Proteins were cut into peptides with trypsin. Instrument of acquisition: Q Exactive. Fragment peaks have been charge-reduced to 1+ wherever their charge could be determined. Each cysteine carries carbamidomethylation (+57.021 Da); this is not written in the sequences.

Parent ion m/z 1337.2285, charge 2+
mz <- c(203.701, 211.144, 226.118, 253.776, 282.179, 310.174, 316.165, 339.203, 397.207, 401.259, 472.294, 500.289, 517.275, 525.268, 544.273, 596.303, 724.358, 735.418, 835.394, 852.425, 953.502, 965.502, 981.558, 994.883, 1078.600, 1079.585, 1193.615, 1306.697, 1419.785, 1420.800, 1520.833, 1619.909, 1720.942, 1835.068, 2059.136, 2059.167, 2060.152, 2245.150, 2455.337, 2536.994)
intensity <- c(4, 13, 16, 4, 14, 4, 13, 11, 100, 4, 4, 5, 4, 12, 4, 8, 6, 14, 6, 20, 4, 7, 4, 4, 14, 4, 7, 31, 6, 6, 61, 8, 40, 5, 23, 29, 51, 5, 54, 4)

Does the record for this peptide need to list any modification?
None.

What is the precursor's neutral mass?
A neutral mass of 2672.442 Da follows from (m/z − 1.00728) × 2.

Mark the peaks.
y2	310.174
y4	525.268
y5	596.303
y6	724.358
y7	852.425
y8	965.502
y9	1078.600
y10	1193.615
y11	1306.697
y12	1419.785
y13	1520.833
y14	1619.909
y15	1720.942
y17^2	981.558
y18	2059.136
y22	2455.337
b3	316.165
b5	500.289
b9	953.502
y7-NH3	835.394
b19-H2O	2060.152
a5	472.294
int. PL	211.144
int. PQ	226.118
int. PLA	282.179
int. PQL	339.203
int. PLAD	397.207
y12 M+1	1420.800

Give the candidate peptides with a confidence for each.
- AFPLADPQLTVTILDLIQQATNYK (99%)